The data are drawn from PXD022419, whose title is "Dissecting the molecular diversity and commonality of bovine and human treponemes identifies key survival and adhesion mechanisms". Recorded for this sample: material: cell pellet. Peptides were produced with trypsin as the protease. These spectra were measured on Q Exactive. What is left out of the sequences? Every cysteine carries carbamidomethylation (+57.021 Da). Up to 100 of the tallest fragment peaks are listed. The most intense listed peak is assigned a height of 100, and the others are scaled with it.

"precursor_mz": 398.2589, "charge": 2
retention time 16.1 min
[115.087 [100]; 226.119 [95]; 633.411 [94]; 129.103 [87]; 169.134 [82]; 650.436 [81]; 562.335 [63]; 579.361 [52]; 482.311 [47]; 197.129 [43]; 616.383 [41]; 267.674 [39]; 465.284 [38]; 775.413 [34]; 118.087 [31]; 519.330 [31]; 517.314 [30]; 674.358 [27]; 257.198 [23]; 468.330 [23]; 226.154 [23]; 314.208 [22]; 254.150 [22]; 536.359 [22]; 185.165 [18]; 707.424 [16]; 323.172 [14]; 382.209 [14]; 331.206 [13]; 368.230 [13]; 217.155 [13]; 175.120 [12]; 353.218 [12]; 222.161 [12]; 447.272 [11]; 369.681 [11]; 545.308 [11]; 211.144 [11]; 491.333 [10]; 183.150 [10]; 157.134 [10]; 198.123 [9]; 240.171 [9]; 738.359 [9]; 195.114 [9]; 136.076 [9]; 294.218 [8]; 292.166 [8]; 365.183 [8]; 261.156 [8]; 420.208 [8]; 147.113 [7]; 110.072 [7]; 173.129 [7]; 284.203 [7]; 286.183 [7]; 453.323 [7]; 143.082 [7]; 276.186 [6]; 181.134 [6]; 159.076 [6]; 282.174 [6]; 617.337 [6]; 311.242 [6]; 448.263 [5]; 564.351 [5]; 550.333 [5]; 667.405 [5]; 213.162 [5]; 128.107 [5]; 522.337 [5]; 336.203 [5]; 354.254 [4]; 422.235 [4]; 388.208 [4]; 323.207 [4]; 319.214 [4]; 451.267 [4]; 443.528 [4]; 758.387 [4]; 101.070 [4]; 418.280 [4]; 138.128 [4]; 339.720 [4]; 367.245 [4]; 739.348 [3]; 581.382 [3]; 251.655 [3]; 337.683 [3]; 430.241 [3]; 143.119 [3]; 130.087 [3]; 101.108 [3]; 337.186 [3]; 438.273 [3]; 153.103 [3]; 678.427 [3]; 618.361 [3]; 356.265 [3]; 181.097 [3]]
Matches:
1. KKPQPVV, very strong
PTMs: none | Molecular formula: C37H66N10O9 | Bonds covered: 6 of 6 | Order not shown by the fragments: none
What each peak is: imm(Q) (101.070), a1 (101.108), y1 (118.087), y2 (217.155), b2-NH3 (240.171), b2 (257.198), y3 (314.208), b6-NH3++ (331.206), b6++ (339.720), b3 (354.254), b4-NH3 (465.284), b4 (482.311), b5-NH3 (562.335), b5 (579.361), a6 (650.436), y6 (667.405), b6 (678.427)